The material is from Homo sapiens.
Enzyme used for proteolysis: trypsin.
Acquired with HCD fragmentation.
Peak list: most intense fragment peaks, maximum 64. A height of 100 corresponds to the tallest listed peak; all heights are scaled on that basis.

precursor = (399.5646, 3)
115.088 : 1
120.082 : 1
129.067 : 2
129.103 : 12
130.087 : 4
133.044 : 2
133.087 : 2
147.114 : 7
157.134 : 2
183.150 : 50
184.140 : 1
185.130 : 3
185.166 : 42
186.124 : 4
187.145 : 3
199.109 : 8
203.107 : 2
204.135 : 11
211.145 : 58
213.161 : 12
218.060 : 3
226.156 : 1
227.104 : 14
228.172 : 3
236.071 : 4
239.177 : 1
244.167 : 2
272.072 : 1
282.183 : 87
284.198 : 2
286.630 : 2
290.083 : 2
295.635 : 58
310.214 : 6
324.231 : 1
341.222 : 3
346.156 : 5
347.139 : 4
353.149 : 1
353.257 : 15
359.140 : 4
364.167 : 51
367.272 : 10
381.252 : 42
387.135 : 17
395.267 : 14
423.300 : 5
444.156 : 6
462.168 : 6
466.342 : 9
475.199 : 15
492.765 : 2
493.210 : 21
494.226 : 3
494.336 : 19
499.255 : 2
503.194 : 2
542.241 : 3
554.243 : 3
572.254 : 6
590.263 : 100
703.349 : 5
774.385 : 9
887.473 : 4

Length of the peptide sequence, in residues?
Residues: 11.

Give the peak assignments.
y1 +K: 147.114
y2 +G: 204.135
y3 +C[Carbamidomethyl]: 364.167
y4 +Q[Deamidated]: 493.210
y5 +P: 590.263
y5++: 295.635
y6 +I: 703.349
y7 +A: 774.385
y8 +L: 887.473
y9++ +P: 492.765
b2 +VI: 213.161
b3 +P: 310.214
b4 +L: 423.300
b5 +A: 494.336
y1-H2O: 129.103
y1-NH3: 130.087
y2-H2O: 186.124
y3-H2O: 346.156
y3-NH3: 347.139
y4-H2O: 475.199
a2: 185.166
a5: 466.342
int. LA-CO: 157.134
int. IP-CO: 183.150
int. LA: 185.130
int. PQ[Deamidated]-CO: 199.109
int. IP: 211.145
int. C[Carbamidomethyl]G: 218.060
int. PQ[Deamidated]: 227.104
int. PLA: 282.183
int. Q[Deamidated]C[Carbamidomethyl]: 290.083
int. IPL: 324.231
int. PQ[Deamidated]C[Carbamidomethyl]: 387.135
int. IPLA: 395.267
int. PQ[Deamidated]C[Carbamidomethyl]G: 444.156
immonium C(cam): 133.044

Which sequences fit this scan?
VIPLAIPQ[Deamidated]C[Carbamidomethyl]GK (confidence 99%)

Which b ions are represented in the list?
b2, b3, b4 and b5.